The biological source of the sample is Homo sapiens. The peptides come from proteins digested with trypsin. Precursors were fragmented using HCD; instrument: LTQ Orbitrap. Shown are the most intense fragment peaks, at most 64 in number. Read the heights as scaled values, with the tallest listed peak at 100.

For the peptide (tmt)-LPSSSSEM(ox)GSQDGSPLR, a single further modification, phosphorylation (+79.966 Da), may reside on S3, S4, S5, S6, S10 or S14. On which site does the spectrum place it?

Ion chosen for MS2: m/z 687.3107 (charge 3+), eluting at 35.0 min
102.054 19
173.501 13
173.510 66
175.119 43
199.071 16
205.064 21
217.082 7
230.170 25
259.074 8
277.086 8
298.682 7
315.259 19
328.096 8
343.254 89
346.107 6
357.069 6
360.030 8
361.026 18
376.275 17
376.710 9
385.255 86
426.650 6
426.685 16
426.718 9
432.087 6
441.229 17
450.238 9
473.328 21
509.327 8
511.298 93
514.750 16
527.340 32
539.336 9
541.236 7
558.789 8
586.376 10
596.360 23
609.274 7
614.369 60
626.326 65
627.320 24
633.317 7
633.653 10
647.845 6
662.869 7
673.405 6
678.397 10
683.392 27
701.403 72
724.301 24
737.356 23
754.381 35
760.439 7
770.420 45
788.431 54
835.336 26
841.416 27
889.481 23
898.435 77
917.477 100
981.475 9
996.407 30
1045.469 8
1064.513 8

The position is S14, as in (tmt)-LPSSSSEM(ox)GSQDGS(ph)PLR. It is S14, and not S10, that fits y7++ at 426.685, y5 at 609.274 and y6 at 724.301. Checked against b6 at 788.431, b7 at 917.477 and y9 at 996.407: S14 fits, no fit for S6. Compatible with b5 at 701.403, b6 at 788.431 and b7 at 917.477: S14. Not compatible: S5.

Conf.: very high
Assignments: y1 175.119; y3 385.255; y5 609.274; y6 724.301; y7++ 426.685; y9 996.407; b1 343.254; b3 527.340; b4 614.369; b5 701.403; b6 788.431; b7 917.477; b8 1064.513; y5-H3PO4 511.298; y6-H3PO4 626.326; y7-H3PO4 754.381; y7-NH3 835.336; y8-H3PO4 841.416; y9-H3PO4 898.435; y10-H3PO4 1045.469; b3-H2O 509.327; b4-H2O 596.360; b5-H2O 683.392; b6-H2O 770.420; a1 315.259; a4 586.376; a5 673.405; a6 760.439; a7 889.481; internal SE-H2O 199.071; internal M(ox)G 205.064; internal SE 217.082; internal EM(ox)-H2O 259.074; internal EM(ox) 277.086; imm. E 102.054; cleaved tag 230.170